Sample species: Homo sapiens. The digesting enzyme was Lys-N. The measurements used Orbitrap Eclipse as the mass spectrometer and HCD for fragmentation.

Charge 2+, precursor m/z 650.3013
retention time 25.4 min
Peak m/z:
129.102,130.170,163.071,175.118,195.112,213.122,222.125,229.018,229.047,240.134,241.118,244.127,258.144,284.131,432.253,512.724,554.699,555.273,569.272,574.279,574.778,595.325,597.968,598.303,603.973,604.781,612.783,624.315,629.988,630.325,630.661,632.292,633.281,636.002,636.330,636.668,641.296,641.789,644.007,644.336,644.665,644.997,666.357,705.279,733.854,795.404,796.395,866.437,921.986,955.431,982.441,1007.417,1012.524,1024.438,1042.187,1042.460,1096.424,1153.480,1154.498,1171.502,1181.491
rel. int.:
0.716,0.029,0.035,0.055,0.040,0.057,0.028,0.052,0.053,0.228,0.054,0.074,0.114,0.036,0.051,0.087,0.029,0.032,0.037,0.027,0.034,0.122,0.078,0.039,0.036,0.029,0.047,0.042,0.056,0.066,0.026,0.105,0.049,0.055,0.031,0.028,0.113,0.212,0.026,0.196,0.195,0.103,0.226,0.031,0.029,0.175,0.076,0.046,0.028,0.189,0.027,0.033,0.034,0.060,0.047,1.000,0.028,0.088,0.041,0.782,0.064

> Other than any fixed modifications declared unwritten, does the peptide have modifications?
Yes. Reportable: carbamidomethylation on C4.

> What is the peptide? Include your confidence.
KESC[Carbamidomethyl]EAYRLSG [99%]

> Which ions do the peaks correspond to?
163.071 (y2), 240.134 (b2-H2O), 241.118 (b2-NH3), 258.144 (b2), 432.253 (y4), 512.724 (b8++), 569.272 (b9++), 595.325 (y5), 612.783 (b10++), 641.296 (parent-H2O++), 641.789 (parent-NH3++), 666.357 (y6), 705.279 (b6), 795.404 (y7), 955.431 (y8), 1007.417 (b8-NH3), 1024.438 (b8), 1042.460 (y9), 1153.480 (y10-H2O), 1154.498 (y10-NH3), 1171.502 (y10)

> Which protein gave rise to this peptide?
Contactin-associated protein 1 (CNTNAP1, P78357), residues 582 to 592.